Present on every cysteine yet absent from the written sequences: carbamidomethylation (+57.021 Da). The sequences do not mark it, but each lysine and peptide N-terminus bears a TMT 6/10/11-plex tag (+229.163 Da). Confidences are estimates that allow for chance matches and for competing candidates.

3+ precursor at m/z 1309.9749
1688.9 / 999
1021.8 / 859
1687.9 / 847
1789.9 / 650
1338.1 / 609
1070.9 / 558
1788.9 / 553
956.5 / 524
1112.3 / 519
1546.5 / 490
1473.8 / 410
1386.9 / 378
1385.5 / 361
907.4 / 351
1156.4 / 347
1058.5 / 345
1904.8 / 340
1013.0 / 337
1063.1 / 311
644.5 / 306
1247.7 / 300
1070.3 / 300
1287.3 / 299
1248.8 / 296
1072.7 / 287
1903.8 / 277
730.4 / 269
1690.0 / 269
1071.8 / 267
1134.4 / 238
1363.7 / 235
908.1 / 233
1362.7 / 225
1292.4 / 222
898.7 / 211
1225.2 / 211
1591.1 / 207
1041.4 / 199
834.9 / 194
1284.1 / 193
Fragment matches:
  730.4 y6
  1134.4 y9
  1247.7 y10
  1362.7 y11
  1687.9 y14
  1788.9 y15
  1903.8 y16
  644.5 b2
  834.9 b12++
  898.7 b13++
  956.5 b14++
  1013.0 b15++
  1070.9 b16++
  1284.1 b20++
  1058.5 b6-H2O
  907.4 b14-H3PO4++
  1021.8 b16-H3PO4++
  1225.2 b19-H2O++
  1292.4 b21-H3PO4++
  1248.8 y10 13C
  1363.7 y11 13C
  1688.9 y14 13C
  1789.9 y15 13C
  1904.8 y16 13C
Possible sequences:
#1 KGSDDDGGDS(ph)PVQDIDTPEVDLYQLQVNTLR | 60%
#2 KGS(ph)DDDGGDSPVQDIDTPEVDLYQLQVNTLR | 25%
Positional isomers that this scan does not fully resolve.
From protein: Histone deacetylase complex subunit SAP30 (SAP30, O75446); Protein's organism: Homo sapiens; Measured neutral mass: 3926.903 Da

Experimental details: The sample was obtained from Homo sapiens. Proteins were subjected to digestion with trypsin. Acquisition: CID on Orbitrap Fusion Lumos. Fragment m/z values are accurate only to about 0.5.